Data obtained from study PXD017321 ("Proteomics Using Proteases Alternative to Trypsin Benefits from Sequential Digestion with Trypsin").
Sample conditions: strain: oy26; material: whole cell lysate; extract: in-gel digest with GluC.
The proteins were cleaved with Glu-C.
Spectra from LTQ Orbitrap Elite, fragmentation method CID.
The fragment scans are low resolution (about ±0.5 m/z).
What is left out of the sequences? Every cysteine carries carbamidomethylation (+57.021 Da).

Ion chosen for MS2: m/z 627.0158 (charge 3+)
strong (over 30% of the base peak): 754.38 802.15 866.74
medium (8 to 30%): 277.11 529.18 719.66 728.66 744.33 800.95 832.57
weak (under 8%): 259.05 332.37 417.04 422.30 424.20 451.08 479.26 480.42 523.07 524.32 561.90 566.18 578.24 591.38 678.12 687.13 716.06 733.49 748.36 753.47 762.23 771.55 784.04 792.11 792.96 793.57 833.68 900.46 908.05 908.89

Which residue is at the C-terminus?
E, that is, glutamate.

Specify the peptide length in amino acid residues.
Its length is 17 residues.

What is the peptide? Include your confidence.
IVVHGLNVPKPVTTFEE, probability 0.99

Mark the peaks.
- 866.74: b16^2
- 802.15: b15^2
- 728.66: b14^2
- 832.57: b8
- 719.66: b14-H2O^2
- 277.11: y2
- 529.18: b10^2 or b15-H2O^3
- 259.05: y2-H2O
- 833.68: b8 13C
- 678.12: b13^2
- 716.06: y13^2
- 733.49: b7
- 424.20: y3
- 417.04: b8^2
- 524.32: y9^2

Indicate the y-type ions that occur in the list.
y2, y3, y9 and y13.

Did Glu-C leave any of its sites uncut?
1: after E16.

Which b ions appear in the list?
b7, b8, b13, b14, b15 and b16.

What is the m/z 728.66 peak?
Identity of m/z 728.66: b14^2 - the first 14 residues (IVVHGLNVPKPVTT), charge 2+.